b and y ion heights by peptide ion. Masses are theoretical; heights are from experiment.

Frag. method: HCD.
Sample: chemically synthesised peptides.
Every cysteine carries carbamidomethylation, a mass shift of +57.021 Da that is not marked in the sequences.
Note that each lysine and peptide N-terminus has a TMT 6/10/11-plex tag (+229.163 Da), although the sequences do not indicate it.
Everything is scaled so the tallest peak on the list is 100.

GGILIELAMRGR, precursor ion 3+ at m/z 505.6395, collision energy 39
• 1058.614/3 = y9
• 945.530/3 = y8
• 832.446/8 = y7
• 812.508/29 = b6
• 703.403/12 = y6
• 683.465/31 = b5
• 670.900/15 = b11(2+)
• 642.389/5 = b10(2+)
• 614.863/3 = y11(2+)
• 590.319/12 = y5
• 586.353/2 = y10(2+)
• 570.381/100 = b4
• 529.811/7 = y9(2+)
• 519.282/7 = y4
• 473.269/7 = y8(2+)
• 457.297/73 = b3
• 416.727/7 = y7(2+)
• 352.205/64 = y6(2+)
• 344.213/10 = b2
• 295.663/5 = y5(2+)
• 287.192/3 = b1
• 260.145/2 = y4(2+)
• 232.140/12 = y2
• 194.624/2 = y3(2+)
• 175.119/19 = y1

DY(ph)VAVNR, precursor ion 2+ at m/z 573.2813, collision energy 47
• 857.401/4 = b5
• 801.365/12 = y6
• 758.332/48 = b4
• 687.295/62 = b3
• 588.227/69 = b2
• 558.336/9 = y5
• 459.267/17 = y4
• 388.230/14 = y3
• 345.197/71 = b1
• 289.162/33 = y2
• 175.119/100 = y1

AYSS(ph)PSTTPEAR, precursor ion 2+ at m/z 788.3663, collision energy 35
• 858.432/100 = y8
• 674.347/6 = y6
• 573.299/8 = y5
• 551.303/16 = b3
• 472.251/21 = y4
• 464.271/27 = b2
• 375.199/13 = y3
• 301.207/44 = b1
• 246.156/60 = y2
• 175.119/68 = y1

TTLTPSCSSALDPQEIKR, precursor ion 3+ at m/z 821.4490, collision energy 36
• 1816.943/1 = y14
• 1463.725/12 = b12
• 1348.698/1 = b11
• 1298.763/2 = y9
• 1235.614/2 = b10
• 1227.726/1 = y8
• 1164.577/1 = b9
• 1144.614/2 = b17(2+)
• 1114.642/3 = y7
• 1077.545/1 = b8
• 999.615/22 = y6
• 990.513/2 = b7
• 959.499/2 = y15(2+)
• 908.975/5 = y14(2+)
• 830.482/3 = b6
• 649.885/4 = y9(2+)
• 646.397/25 = b4
• 645.461/1 = y3
• 557.825/1 = y7(2+)
• 545.350/11 = b3
• 500.311/100 = y6(2+)
• 432.266/8 = b2
• 331.218/5 = b1
• 323.234/2 = y3(2+)
• 175.119/8 = y1

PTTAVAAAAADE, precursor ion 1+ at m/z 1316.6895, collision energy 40
• 912.535/6 = b8
• 841.498/18 = b7
• 770.461/39 = b6
• 699.424/58 = b5
• 600.355/100 = b4
• 529.318/69 = b3
• 428.271/37 = b2
• 327.223/2 = b1
• 263.087/1 = y2

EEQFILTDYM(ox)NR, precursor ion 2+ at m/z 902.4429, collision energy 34
• 1368.688/5 = b9
• 1205.625/71 = b8
• 1188.572/10 = y9
• 1090.598/11 = b7
• 1041.503/5 = y8
• 989.551/44 = b6
• 928.419/11 = y7
• 876.466/100 = b5
• 815.335/6 = y6
• 763.382/94 = b4
• 714.288/3 = y5
• 616.314/73 = b3
• 599.261/46 = y4
• 488.255/63 = b2
• 359.213/57 = b1
• 289.162/19 = y2
• 175.119/38 = y1

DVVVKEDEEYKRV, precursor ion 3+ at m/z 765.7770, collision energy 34
• 1243.730/29 = b7
• 1167.621/12 = y7
• 1052.594/49 = y6
• 999.660/7 = b5
• 976.067/26 = y12(2+)
• 926.533/27 = y11(2+)
• 923.551/14 = y5
• 876.998/20 = y10(2+)
• 832.943/9 = b10(2+)
• 827.464/13 = y9(2+)
• 794.509/19 = y4
• 751.411/17 = b9(2+)
• 686.890/13 = b8(2+)
• 648.835/7 = y8(2+)
• 642.402/30 = b4
• 631.445/5 = y3
• 622.369/73 = b7(2+)
• 584.314/15 = y7(2+)
• 564.855/18 = b6(2+)
• 543.334/55 = b3
• 526.801/95 = y6(2+)
• 500.334/8 = b5(2+)
• 462.279/19 = y5(2+)
• 444.266/64 = b2
• 397.758/19 = y4(2+)
• 345.197/100 = b1
• 274.187/9 = y2

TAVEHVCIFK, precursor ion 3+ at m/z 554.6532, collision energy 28
• 895.527/7 = y5
• 866.493/2 = b6
• 796.459/42 = y4
• 767.425/17 = b5
• 643.842/2 = b9(2+)
• 636.428/23 = y3
• 630.852/2 = y8(2+)
• 630.366/39 = b4
• 570.308/10 = b8(2+)
• 523.344/50 = y2
• 516.797/5 = y6(2+)
• 513.766/31 = b7(2+)
• 501.323/5 = b3
• 448.267/5 = y5(2+)
• 433.750/35 = b6(2+)
• 402.255/3 = b2
• 398.733/5 = y4(2+)
• 384.216/100 = b5(2+)
• 376.276/16 = y1
• 331.218/1 = b1

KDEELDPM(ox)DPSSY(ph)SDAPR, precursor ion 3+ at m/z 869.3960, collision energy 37
• 1418.529/2 = y12
• 1188.651/15 = b6
• 1174.441/3 = y10
• 1073.624/3 = b5
• 1059.414/30 = y9
• 962.362/5 = y8
• 960.540/4 = b4
• 875.329/4 = y7
• 831.498/1 = b3
• 788.297/2 = y6
• 774.387/6 = b9(2+)
• 709.768/2 = y12(2+)
• 702.455/3 = b2
• 643.356/5 = b7(2+)
• 594.829/100 = b6(2+)
• 587.428/2 = b1
• 545.268/2 = y5
• 537.316/8 = b5(2+)
• 530.211/6 = y9(2+)
• 480.774/18 = b4(2+)
• 458.236/1 = y4
• 416.252/6 = b3(2+)
• 351.731/14 = b2(2+)
• 343.209/27 = y3
• 272.172/8 = y2
• 175.119/6 = y1

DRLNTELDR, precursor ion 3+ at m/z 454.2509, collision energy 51
• 860.447/2 = y7
• 747.363/3 = y6
• 728.425/1 = b4
• 633.320/4 = y5
• 614.382/1 = b3
• 532.273/6 = y4
• 501.298/1 = b2
• 479.761/2 = b6(2+)
• 415.240/2 = b5(2+)
• 403.230/17 = y3
• 364.716/4 = b4(2+)
• 345.197/33 = b1
• 290.146/15 = y2
• 251.153/13 = b2(2+)
• 175.119/100 = y1

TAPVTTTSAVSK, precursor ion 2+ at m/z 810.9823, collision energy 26
• 1290.747/24 = y11
• 1245.689/8 = b11
• 1219.710/93 = y10
• 1158.657/19 = b10
• 1122.657/4 = y9
• 1059.588/10 = b9
• 1023.588/21 = y8
• 988.551/6 = b8
• 922.541/14 = y7
• 901.519/7 = b7
• 821.493/14 = y6
• 800.472/8 = b6
• 720.445/12 = y5
• 699.424/10 = b5
• 645.877/9 = y11(2+)
• 633.413/8 = y4
• 610.358/7 = y10(2+)
• 598.376/17 = b4
• 562.376/12 = y3
• 512.298/2 = y8(2+)
• 463.308/30 = y2
• 402.255/100 = b2
• 376.276/13 = y1
• 331.218/33 = b1

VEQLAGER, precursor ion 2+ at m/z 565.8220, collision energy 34
• 956.525/26 = b7
• 827.482/12 = b6
• 802.405/19 = y7
• 770.461/21 = b5
• 699.424/21 = b4
• 673.363/17 = y6
• 586.340/23 = b3
• 545.304/10 = y5
• 458.281/18 = b2
• 432.220/5 = y4
• 361.183/5 = y3
• 329.239/20 = b1
• 304.162/2 = y2
• 175.119/100 = y1